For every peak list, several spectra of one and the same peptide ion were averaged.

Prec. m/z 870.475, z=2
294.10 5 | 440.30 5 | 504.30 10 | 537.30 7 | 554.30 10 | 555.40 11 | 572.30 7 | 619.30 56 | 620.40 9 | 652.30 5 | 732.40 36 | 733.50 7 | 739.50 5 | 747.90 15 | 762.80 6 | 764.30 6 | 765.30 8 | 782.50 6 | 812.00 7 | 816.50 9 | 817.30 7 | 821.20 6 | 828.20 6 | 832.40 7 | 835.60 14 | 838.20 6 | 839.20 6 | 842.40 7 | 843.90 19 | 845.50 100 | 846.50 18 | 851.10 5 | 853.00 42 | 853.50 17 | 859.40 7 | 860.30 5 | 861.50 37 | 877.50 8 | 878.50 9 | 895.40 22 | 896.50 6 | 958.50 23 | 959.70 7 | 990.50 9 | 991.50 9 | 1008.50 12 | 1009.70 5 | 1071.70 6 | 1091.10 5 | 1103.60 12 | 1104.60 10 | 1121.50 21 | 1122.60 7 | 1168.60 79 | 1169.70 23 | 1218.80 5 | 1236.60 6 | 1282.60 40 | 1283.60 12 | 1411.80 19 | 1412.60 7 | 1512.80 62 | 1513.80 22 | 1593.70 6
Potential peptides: {"VQTENPLILIDEIDK": "99%"}
Modified residues: none
Backbone bonds with an ion: 12 of 14
Protein: Lon protease homolog, mitochondrial (pim1, Q09769)
Peak annotations: 440.30 is b4-H2O, 504.30 is y4, 554.30 is b5-H2O, 555.40 is b5-NH3, 572.30 is b5, 619.30 is y5, 620.40 is y5 13C, 652.30 is b6-NH3, 732.40 is y6, 733.50 is y6 13C, 747.90 is y13-H2O++, 764.30 is b7-H2O, 765.30 is b7-NH3, 782.50 is b7, 812.00 is y14-H2O++, 821.20 is y14++, 845.50 is y7, 846.50 is y7 13C, 861.50 is prec-H2O++, 877.50 is b8-H2O, 878.50 is b8-NH3, 895.40 is b8, 896.50 is b8 13C, 958.50 is y8, 990.50 is b9-H2O, 1008.50 is b9, 1071.70 is y9, 1103.60 is b10-H2O, 1121.50 is b10, 1122.60 is b10 13C, 1168.60 is y10, 1169.70 is y10 13C, 1218.80 is b11-H2O, 1236.60 is b11, 1282.60 is y11, 1283.60 is y11 13C, 1411.80 is y12, 1512.80 is y13, 1513.80 is y13 13C, 1593.70 is b14

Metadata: Material from Schizosaccharomyces pombe was analysed. Frag. method: CID. Fragment tolerance: 0.5 m/z.